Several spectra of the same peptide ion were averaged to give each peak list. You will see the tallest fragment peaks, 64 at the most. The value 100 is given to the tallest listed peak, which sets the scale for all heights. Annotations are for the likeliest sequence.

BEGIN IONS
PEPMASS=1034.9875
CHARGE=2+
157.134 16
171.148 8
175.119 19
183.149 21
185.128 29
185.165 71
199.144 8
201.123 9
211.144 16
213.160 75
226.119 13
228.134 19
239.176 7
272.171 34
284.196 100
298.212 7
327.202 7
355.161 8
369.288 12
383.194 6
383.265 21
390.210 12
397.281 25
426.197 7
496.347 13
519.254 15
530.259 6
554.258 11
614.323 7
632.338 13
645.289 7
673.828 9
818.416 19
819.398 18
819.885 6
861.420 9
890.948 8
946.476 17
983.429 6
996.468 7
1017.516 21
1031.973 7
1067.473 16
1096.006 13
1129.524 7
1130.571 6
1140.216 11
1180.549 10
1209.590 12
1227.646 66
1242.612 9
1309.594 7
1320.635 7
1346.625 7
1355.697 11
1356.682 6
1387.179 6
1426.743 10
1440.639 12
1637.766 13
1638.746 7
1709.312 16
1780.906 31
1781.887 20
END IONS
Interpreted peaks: 175.119 -> y1+ | 183.149 -> a2+ | 211.144 -> b2+ | 390.210 -> y3+ | 519.254 -> y4+ | 530.259 -> b5+ | 1067.473 -> y9+ | 1180.549 -> y10+ | 1309.594 -> y11+ | 1440.639 -> y12+
Best hit: PIMSTVMEIGYDNVESQR
P(correct): 90%
Calculated monoisotopic mass: 2067.9605 Da
Share of listed intensity explained: 13%
Cleavages seen: 9 of 17
Protein: Maltoporin (lamB, P02943)
Residues: 343-360
Taxon: Escherichia coli

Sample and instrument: Organism of origin: Escherichia coli. Fragmentation used: HCD.